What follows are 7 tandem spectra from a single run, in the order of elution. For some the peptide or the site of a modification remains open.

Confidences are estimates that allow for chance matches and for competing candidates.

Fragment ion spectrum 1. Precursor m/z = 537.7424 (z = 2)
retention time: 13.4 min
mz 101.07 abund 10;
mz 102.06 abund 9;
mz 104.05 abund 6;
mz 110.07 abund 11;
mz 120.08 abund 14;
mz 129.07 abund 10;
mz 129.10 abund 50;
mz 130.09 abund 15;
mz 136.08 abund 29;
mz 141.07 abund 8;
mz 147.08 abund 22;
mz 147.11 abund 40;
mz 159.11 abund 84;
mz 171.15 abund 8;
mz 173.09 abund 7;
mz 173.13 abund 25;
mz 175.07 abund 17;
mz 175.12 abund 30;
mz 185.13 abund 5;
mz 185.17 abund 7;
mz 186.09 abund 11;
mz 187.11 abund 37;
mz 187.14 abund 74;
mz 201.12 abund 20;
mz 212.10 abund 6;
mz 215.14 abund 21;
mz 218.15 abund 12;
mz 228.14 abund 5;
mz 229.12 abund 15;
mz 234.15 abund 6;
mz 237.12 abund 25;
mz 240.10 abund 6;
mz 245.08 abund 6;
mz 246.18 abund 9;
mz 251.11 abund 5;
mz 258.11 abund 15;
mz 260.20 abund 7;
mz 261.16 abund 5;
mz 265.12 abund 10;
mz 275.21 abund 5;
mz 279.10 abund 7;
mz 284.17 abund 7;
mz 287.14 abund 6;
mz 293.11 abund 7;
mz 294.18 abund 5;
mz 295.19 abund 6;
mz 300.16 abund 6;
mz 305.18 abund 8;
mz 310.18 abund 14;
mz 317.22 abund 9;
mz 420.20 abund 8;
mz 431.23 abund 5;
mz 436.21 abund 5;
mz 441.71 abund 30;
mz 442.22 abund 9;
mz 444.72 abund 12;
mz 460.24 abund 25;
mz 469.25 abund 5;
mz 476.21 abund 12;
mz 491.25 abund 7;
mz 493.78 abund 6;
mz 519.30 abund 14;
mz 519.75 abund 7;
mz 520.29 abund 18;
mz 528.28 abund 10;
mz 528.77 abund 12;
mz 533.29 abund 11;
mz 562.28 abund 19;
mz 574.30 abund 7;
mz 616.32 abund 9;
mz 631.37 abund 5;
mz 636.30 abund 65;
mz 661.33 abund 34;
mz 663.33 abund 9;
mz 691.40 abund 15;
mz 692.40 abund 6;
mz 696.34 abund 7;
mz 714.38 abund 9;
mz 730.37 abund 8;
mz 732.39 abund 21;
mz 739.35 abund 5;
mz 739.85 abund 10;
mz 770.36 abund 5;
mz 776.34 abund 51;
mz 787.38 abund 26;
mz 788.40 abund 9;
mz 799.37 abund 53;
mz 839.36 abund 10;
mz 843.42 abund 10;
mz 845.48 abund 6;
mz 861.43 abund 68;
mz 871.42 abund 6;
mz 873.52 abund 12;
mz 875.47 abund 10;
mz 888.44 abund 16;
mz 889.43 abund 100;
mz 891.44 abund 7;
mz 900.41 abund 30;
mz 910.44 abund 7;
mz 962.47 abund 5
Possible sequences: {"SSTYCTDVAK": "probable, 90%"}
Protein match: oxoglutarate dehydrogenase (succinyl-transferring) (Celly_1820, F0RC09)
Assignments:
mz,ion
147.11,y1
218.15,y2
317.22,y3
533.29,y5
636.30,y6
799.37,y7
900.41,y8
175.07,b2
129.10,y1-H2O
130.09,y1-NH3
201.12,y2-NH3
441.71,y8-H2O++
258.11,b3-H2O
147.08,a2
136.08,imm Y

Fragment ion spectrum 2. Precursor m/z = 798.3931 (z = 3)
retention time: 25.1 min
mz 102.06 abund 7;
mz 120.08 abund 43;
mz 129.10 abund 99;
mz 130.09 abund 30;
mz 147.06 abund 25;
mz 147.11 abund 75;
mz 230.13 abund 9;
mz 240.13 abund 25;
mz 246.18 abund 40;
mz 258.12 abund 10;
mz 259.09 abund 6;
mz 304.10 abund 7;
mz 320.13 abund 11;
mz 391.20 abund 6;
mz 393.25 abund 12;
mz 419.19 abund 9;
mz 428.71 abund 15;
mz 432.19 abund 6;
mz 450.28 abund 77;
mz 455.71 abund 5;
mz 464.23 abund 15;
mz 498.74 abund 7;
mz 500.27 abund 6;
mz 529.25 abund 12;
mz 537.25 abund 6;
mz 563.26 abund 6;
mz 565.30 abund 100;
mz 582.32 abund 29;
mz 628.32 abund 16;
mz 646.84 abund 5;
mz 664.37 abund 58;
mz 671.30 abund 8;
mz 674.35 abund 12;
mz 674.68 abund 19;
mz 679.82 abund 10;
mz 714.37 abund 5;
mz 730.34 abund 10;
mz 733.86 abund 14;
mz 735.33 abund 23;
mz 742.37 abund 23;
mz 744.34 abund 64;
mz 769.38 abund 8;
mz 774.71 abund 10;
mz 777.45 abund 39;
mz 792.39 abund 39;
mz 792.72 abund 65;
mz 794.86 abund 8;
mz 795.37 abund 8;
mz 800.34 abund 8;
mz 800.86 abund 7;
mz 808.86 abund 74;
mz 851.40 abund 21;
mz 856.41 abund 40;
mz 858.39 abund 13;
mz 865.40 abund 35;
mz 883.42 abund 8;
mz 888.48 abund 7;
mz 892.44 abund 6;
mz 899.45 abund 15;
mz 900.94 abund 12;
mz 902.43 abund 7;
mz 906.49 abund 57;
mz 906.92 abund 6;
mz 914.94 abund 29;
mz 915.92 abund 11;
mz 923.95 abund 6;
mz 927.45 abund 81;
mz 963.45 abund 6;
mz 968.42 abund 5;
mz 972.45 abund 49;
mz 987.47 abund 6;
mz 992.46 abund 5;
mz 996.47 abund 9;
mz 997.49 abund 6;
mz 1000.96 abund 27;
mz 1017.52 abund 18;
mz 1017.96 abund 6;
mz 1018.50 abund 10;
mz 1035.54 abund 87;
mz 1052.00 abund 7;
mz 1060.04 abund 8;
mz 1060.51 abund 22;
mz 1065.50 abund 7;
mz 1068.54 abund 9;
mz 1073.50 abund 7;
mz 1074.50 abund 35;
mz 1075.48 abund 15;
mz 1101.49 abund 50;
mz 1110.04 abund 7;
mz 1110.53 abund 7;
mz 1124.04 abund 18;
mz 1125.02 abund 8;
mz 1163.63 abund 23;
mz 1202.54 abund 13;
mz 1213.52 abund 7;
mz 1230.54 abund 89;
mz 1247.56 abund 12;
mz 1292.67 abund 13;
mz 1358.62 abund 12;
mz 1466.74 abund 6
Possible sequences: {"AWDRVNNAC[+71.0371]EKEEIVN[+0.9840]GFVK": "probable, 90%"}
Protein match: Small ribosomal subunit protein bS1 (Celly_0178, F0RGI8)
Assignments:
mz,ion
147.11,y1
246.18,y2
393.25,y3
450.28,y4
565.30,y5
664.37,y6
777.45,y7
906.49,y8
1035.54,y9
1163.63,y10
582.32,y10++
1292.67,y11
646.84,y11++
1466.74,y12
733.86,y12++
769.38,y13++
883.42,y15++
674.35,y17+++
1068.54,y18++
529.25,b4
628.32,b5
742.37,b6
856.41,b7
428.71,b7++
927.45,b8
464.23,b8++
1101.49,b9
1230.54,b10
1358.62,b11
679.82,b11++
744.34,b12++
808.86,b13++
865.40,b14++
914.94,b15++
972.45,b16++
1000.96,b17++
1074.50,b18++
1124.04,b19++
129.10,y1-H2O
130.09,y1-NH3
888.48,y8-H2O
1017.52,y9-H2O
923.95,y16-H2O++
455.71,b8-NH3++
1213.52,b10-NH3
671.30,b11-NH3++
735.33,b12-H2O++
800.34,b13-NH3++
963.45,b16-H2O++
992.46,b17-NH3++
1065.50,b18-H2O++
230.13,a2
714.37,a6
899.45,a8
1073.50,a9
1202.54,a10
792.39,parent-H2O+++
792.72,parent-NH3+++
259.09,internal EE
304.10,internal C[+71.0371]E
320.13,internal N[+0.9840]GF
419.19,internal VN[+0.9840]GF
432.19,internal C[+71.0371]EK
500.27,internal KEEI
102.06,imm E
120.08,imm F
674.68,y17+++ iso1

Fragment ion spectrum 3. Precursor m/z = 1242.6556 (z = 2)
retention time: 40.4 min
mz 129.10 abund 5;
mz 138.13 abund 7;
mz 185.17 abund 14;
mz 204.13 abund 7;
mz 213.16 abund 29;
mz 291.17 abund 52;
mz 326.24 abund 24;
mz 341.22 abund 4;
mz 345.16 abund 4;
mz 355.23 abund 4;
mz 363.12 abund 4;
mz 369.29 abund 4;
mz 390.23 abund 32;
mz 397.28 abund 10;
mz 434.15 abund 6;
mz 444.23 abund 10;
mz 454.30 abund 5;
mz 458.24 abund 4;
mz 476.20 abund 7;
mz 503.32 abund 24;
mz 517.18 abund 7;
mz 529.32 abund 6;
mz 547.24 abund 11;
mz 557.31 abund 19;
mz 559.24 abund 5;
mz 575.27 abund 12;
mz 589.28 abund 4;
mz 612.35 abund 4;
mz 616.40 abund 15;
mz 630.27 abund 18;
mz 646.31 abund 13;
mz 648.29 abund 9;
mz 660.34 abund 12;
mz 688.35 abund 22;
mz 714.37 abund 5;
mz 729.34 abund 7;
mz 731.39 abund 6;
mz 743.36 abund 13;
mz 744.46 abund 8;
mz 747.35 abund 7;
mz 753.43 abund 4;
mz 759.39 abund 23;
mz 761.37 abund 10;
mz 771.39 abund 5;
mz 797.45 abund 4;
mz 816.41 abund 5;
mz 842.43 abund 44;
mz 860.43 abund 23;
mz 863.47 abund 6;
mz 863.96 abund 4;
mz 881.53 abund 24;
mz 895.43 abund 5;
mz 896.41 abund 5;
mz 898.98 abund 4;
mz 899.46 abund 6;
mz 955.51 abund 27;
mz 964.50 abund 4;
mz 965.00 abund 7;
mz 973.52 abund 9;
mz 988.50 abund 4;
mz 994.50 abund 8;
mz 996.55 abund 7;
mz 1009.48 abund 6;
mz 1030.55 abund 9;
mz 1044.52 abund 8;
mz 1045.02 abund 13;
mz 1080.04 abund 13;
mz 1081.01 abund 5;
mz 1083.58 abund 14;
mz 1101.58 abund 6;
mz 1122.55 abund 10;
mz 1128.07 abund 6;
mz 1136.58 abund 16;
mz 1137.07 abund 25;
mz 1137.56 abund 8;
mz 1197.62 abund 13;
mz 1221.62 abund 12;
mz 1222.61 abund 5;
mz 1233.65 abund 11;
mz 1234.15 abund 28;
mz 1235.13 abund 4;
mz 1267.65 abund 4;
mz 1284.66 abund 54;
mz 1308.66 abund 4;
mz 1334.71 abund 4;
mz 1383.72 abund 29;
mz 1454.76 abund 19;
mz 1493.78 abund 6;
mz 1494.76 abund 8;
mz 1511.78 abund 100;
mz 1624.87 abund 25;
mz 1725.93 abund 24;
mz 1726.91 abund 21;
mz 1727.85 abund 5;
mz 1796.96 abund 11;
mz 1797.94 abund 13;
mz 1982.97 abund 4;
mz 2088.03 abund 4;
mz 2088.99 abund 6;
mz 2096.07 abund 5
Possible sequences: {"LVLAGCMATIGAVSNSDHQLLVSGK": "probable, 90%"}
Protein match: Large ribosomal subunit protein uL2 (rplB, F0REZ5)
Assignments:
mz,ion
204.13,y2
291.17,y3
390.23,y4
503.32,y5
616.40,y6
744.46,y7
881.53,y8
996.55,y9
1083.58,y10
1197.62,y11
1284.66,y12
1383.72,y13
1454.76,y14
1511.78,y15
1624.87,y16
1725.93,y17
1796.96,y18
898.98,y18++
964.50,y19++
2088.03,y21
1044.52,y21++
1080.04,y22++
1136.58,y23++
213.16,b2
326.24,b3
397.28,b4
454.30,b5
557.31,b6
688.35,b7
759.39,b8
860.43,b9
973.52,b10
1030.55,b11
1101.58,b12
129.10,y1-H2O
1493.78,y15-H2O
1494.76,y15-NH3
1128.07,y23-NH3++
842.43,b9-H2O
955.51,b10-H2O
185.17,a2
369.29,a4
731.39,a8
1233.65,parent-H2O++
1234.15,parent-NH3++
341.22,internal VLAG
345.16,internal LAGC
355.23,internal QLL
363.12,internal AGCM
965.00,y19++ iso1
1045.02,y21++ iso1
1137.07,y23++ iso1

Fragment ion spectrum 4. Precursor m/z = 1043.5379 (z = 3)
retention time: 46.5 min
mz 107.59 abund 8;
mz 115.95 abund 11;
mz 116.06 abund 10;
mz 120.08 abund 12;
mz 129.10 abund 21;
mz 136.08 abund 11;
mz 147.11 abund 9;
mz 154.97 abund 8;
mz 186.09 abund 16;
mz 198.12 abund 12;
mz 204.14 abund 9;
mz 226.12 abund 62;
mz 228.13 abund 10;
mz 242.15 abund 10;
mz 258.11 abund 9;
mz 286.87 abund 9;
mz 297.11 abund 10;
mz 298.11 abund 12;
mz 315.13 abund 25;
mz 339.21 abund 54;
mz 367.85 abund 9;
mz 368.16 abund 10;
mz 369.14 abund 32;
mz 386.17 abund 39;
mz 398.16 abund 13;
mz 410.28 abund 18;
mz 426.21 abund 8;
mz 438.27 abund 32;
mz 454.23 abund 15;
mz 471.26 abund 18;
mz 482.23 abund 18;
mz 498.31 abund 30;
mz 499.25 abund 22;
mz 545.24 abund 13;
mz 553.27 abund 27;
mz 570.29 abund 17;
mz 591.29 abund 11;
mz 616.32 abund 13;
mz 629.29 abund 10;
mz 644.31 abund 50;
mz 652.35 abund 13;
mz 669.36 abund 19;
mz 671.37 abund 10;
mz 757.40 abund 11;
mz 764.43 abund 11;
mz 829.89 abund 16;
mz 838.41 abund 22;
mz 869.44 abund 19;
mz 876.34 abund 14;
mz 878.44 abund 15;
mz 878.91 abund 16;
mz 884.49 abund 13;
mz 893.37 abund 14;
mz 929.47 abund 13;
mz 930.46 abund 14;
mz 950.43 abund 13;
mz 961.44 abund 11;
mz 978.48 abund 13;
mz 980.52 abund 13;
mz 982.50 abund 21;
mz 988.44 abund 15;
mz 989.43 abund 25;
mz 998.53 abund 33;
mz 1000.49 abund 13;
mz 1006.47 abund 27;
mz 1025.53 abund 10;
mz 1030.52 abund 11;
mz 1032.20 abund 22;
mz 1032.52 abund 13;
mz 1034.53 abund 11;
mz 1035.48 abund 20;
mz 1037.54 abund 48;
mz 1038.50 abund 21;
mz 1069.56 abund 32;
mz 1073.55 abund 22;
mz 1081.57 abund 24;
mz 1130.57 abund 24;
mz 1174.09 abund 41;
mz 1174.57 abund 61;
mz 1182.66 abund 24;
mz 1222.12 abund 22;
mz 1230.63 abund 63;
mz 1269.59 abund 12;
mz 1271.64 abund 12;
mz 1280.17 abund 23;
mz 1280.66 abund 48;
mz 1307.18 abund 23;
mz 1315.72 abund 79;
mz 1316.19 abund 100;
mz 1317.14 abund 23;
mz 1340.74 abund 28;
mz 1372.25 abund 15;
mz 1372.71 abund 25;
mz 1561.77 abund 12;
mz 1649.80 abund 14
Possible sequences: {"QGEAIAVLSNAAGEDINISALANGTLDHLTK and a sodium ion in place of a proton (+21.982 Da), position not fixed by the fragments": "probable, 90%"}
Protein match: Amino acid carrier protein (Celly_0537, F0RA43)
Assignments:
mz,ion
147.11,y1
498.31,y4
884.49,y8
998.53,y9
1069.56,y10
1182.66,y11
1340.74,y13
1073.55,y21++
1130.57,y22++
1174.09,y23++
1230.63,y24++
1280.17,y25++
186.09,b2
315.13,b3
386.17,b4
499.25,b5
570.29,b6
669.36,b7
1561.77,b16
129.10,y1-H2O
980.52,y9-H2O
1222.12,y24-NH3++
1271.64,y25-NH3++
1307.18,y26-NH3++
298.11,b3-NH3
368.16,b4-H2O
369.14,b4-NH3
482.23,b5-NH3
553.27,b6-NH3
764.43,b8-H2O
471.26,a5
1037.54,parent-H2O+++
258.11,internal GEA
1280.66,y25++ iso1

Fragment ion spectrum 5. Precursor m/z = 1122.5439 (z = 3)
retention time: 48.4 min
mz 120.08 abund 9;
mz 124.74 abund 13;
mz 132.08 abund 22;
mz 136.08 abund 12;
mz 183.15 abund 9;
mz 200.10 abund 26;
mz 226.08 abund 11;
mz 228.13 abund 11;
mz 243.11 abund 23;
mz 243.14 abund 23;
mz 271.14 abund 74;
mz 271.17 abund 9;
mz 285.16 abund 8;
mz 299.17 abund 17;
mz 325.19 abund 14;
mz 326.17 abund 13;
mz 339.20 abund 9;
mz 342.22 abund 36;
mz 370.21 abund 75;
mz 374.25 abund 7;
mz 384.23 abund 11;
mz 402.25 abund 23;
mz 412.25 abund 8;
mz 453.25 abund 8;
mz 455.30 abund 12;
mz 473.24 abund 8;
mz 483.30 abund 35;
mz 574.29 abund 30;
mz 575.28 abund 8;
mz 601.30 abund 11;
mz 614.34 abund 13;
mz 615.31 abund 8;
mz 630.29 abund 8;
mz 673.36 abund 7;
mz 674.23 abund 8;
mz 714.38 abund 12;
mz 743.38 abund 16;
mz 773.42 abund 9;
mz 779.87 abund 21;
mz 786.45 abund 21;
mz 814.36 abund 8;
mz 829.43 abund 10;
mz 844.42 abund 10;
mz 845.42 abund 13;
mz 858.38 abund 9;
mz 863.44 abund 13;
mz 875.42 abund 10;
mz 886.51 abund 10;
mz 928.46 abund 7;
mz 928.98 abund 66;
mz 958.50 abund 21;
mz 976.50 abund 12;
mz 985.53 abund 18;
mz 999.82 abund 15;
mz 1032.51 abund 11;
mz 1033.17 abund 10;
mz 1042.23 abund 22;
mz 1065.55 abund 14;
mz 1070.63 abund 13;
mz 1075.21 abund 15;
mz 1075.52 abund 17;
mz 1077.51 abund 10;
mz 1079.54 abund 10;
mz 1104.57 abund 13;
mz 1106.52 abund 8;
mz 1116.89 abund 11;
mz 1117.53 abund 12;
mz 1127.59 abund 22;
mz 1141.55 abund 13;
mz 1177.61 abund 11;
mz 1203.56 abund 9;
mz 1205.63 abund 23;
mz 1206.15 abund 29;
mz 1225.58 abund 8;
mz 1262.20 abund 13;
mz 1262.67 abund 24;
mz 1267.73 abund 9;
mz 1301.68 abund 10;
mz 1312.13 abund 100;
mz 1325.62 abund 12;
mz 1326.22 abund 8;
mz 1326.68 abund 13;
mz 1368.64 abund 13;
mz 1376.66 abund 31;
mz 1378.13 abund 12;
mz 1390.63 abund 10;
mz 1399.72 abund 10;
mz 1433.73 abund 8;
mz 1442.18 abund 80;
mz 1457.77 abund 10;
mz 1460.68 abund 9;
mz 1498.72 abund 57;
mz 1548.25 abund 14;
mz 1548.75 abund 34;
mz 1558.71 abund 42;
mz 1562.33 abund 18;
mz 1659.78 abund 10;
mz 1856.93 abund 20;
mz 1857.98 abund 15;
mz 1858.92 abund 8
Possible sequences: {"AAGAVIMEPIMKMEVLTPEENMGDIVGDLNR, carrying a sodium ion in place of a proton (+21.982 Da) at an undetermined site": "probable, 90%"}
Protein match: Elongation factor G (fusA, F0REZ0)
Assignments:
mz,ion
402.25,y3
574.29,y5
673.36,y6
786.45,y7
958.50,y9
1203.56,y11
1558.71,y14
779.87,y14++
1659.78,y15
1077.51,y19++
1141.55,y20++
1312.13,y23++
1376.66,y24++
1442.18,y25++
1498.72,y26++
1548.25,y27++
200.10,b3
271.14,b4
370.21,b5
483.30,b6
614.34,b7
743.38,b8
1326.68,b13-NH3
845.42,b16-NH3++
243.14,a4
342.22,a5
455.30,a6
1116.89,parent-NH3+++
228.13,internal LN
299.17,internal AGAV
1548.75,y27++ iso1

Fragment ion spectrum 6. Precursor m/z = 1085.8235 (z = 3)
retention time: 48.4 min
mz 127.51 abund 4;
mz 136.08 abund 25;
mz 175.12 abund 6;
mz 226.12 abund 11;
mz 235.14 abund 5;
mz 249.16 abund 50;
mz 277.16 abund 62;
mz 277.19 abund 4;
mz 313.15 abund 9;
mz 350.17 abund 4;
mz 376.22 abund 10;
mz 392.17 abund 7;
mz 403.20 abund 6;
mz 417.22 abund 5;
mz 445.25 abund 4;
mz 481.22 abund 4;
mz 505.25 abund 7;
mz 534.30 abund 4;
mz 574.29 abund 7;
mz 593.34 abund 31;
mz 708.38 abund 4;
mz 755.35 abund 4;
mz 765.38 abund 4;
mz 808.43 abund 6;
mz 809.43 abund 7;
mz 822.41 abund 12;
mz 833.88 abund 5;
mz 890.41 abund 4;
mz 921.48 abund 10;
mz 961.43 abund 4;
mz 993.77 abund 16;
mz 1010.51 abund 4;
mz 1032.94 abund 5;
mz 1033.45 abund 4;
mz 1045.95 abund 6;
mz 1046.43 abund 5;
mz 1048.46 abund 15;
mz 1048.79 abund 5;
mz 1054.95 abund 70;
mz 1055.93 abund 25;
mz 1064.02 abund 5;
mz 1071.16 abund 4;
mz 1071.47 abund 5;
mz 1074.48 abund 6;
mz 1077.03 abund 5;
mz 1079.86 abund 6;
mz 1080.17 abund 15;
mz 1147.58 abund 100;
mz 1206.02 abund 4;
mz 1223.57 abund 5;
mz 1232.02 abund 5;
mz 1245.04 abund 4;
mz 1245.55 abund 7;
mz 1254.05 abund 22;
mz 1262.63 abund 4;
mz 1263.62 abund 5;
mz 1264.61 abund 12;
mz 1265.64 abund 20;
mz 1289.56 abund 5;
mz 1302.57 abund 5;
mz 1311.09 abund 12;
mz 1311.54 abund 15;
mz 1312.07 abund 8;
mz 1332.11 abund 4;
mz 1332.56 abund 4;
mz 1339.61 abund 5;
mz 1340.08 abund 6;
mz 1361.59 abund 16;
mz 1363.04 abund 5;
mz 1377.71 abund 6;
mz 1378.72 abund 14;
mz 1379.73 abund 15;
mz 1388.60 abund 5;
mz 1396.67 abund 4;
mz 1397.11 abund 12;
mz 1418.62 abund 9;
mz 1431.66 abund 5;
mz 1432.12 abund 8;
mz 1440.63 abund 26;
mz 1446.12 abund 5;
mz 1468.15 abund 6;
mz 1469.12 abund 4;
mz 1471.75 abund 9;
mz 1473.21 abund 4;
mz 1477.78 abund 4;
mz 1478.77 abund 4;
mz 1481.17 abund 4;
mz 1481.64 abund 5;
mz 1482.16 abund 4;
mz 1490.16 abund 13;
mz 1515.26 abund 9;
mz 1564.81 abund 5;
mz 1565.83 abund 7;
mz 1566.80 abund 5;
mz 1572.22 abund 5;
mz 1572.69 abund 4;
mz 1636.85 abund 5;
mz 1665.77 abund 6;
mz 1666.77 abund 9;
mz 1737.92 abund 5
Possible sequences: {"IYVSATNPFTFTEYTGYDPEVGGDGIFTR, carrying a calcium ion in place of two protons (+37.947 Da) at an undetermined site": "uncertain, 40%"}
Assignments:
mz,ion
175.12,y1
593.34,y5
708.38,y6
765.38,y7
822.41,y8
921.48,y9
1147.58,y11
574.29,y11++
1254.05,y22++
1361.59,y24++
1397.11,y25++
1440.63,y26++
1490.16,y27++
993.77,y27+++
277.16,b2
376.22,b3
534.30,b5
403.20,y8-NH3++
1245.04,y22-H2O++
1302.57,y23-NH3++
1388.60,y25-NH3++
1432.12,y26-NH3++
1481.17,y27-H2O++
1481.64,y27-NH3++
445.25,b4-H2O
249.16,a2
313.15,internal TNP
350.17,internal YVS
136.08,imm Y
1245.55,y22-H2O++ iso1

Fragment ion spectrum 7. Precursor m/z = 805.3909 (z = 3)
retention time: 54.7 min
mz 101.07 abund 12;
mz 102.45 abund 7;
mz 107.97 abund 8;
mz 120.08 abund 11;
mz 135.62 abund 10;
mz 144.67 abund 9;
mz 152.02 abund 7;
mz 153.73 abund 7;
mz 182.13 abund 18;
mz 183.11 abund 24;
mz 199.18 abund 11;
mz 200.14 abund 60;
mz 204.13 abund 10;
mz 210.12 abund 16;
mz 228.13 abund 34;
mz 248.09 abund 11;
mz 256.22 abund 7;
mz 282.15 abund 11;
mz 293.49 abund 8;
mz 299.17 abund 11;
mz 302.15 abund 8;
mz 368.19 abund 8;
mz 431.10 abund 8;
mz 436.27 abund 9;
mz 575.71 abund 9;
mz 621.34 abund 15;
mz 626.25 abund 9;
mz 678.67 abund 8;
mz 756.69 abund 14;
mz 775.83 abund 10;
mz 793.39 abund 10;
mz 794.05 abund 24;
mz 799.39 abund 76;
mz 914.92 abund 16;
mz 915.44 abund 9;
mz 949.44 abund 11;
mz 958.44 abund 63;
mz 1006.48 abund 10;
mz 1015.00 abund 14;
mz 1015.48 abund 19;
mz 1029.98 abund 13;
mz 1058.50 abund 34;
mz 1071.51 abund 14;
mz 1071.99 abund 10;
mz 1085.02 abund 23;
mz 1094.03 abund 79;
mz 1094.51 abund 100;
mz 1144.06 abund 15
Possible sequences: {"QVASISANNDETIGELIAQAFGK + a calcium ion in place of two protons (+37.947 Da) (site open)": "uncertain, 40%"}
Assignments:
mz,ion
204.13,y2
621.34,y6
1071.51,y10
914.92,y17++
958.44,y18++
1015.00,y19++
1058.50,y20++
1094.03,y21++
228.13,b2
299.17,b3
949.44,y18-H2O++
1006.48,y19-NH3++
1085.02,y21-H2O++
210.12,b2-H2O
282.15,b3-NH3
368.19,b4-H2O
101.07,a1
200.14,a2
799.39,parent-H2O+++
120.08,imm F

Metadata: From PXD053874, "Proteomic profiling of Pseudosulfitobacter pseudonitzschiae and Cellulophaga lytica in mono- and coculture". Species listed for the study: Cellulophaga lytica and Pseudosulfitobacter pseudonitzschiae. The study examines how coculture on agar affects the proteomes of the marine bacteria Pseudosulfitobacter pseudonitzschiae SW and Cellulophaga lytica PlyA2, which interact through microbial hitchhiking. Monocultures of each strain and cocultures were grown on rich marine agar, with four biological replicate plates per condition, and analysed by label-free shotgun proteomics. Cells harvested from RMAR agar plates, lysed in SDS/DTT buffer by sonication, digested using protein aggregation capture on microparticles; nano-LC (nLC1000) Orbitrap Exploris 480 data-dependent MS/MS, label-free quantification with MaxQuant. The digestion used trypsin. Fragmentation by HCD; spectra measured on Orbitrap Exploris 480.